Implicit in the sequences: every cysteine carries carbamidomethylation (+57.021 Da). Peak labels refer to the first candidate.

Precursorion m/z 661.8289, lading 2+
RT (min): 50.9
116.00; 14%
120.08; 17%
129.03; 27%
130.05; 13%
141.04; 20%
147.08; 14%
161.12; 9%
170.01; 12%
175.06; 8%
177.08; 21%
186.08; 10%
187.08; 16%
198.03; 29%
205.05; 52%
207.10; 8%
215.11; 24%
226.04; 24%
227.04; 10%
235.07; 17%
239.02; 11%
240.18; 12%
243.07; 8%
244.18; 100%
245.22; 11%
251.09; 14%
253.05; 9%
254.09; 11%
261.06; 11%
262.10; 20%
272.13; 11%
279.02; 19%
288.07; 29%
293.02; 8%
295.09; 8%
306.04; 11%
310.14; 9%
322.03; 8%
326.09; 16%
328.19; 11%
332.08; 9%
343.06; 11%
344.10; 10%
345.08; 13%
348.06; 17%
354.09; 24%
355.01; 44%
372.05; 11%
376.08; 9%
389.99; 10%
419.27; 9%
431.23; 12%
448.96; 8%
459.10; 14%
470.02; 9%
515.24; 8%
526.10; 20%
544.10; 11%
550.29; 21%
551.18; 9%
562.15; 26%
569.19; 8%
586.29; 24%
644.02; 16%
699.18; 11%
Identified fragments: {"147.08": "y1", "244.18": "y2", "515.24": "y4", "586.29": "y5", "205.05": "b2", "262.10": "b3", "389.99": "b4", "187.08": "b2-H2O", "459.10": "b5-H2O", "177.08": "a2", "448.96": "a5", "372.05": "b4-H2O or y3"}
Candidate: M[+15.9949]GGQSFIAE[+14.0157]QPK
Confidence in the match: 90%
PTMs: oxidation on M1 and methylation on E9; Molecular formula: C57H91N15O19S; Calculated monoisotopic mass: 1321.6336 Da; Matched intensity: 28%; Bonds covered: 7 of 11; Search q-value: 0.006; From protein: Flagellin A (flaA, P0C6C3); Position in protein: 171-182; Precursor neutral mass: 1321.643 Da; Residues whose order the peaks leave open: M1-G2, S5-I7, E9-Q10

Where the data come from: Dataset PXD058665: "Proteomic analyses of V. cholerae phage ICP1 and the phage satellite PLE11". The study covers Vibrio cholerae O1 biovar El Tor str. N16961 and Vibrio phage ICP1_2006_E. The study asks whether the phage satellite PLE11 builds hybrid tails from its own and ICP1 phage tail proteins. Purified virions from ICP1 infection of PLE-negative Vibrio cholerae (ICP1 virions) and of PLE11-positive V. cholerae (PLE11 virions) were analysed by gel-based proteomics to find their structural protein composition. Experimental condition: strain: ICP1_2006_Dha_E deltaCRISPR deltacas2-3; material: purified ICP1 virions; genotype: PLE-negative host; treatment: infection with ICP1_2006_Dha_E deltaCRISPR deltacas2-3 at MOI 2.5. Digestion of the proteins employed trypsin. The fragmentation method was HCD, and the measurements were made on Orbitrap Fusion Lumos. Fragment tolerance: 0.5 m/z.